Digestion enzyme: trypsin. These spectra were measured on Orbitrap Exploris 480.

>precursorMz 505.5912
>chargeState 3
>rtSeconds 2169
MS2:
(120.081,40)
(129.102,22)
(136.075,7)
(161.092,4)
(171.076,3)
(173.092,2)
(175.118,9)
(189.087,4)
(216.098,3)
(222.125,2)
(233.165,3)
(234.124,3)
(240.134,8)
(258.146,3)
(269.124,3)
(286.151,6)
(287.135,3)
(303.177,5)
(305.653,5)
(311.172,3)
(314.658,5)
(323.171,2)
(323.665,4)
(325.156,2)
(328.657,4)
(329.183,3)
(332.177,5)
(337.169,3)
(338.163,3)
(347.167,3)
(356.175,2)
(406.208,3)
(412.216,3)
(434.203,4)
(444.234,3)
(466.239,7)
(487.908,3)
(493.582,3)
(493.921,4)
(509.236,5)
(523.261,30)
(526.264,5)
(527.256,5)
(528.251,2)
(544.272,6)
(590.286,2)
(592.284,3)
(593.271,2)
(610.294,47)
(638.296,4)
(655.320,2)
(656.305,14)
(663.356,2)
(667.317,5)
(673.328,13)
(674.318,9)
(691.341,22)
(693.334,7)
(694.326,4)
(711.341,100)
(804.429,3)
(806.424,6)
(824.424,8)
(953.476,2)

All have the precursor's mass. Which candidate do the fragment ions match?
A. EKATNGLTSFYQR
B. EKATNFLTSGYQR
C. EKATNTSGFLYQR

B, that is, EKATNFLTSGYQR. Count the b and y ions that match: 6 for A, 14 for B and 6 for C.

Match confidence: 0.99
Fragment ions:
  175.118 y1
  303.177 y2
  466.239 y3
  523.261 y4
  610.294 y5
  305.653 y5++
  711.341 y6
  356.175 y6++
  824.424 y7
  258.146 b2
  329.183 b3
  544.272 b5
  691.341 b6
  804.429 b7
  286.151 y2-NH3
  592.284 y5-H2O
  593.271 y5-NH3
  693.334 y6-H2O
  347.167 y6-H2O++
  806.424 y7-H2O
  953.476 y8-H2O
  240.134 b2-H2O
  311.172 b3-H2O
  412.216 b4-H2O
  526.264 b5-H2O
  673.328 b6-H2O
  674.318 b6-NH3
  337.169 b6-H2O++
  444.234 b8-H2O++
  161.092 int TS-CO
  171.076 int TS-H2O
  173.092 int AT
  189.087 int TS
  216.098 int TN
  269.124 int ATN-H2O
  287.135 int ATN
  434.203 int ATNF
  120.081 imm F
  136.075 imm Y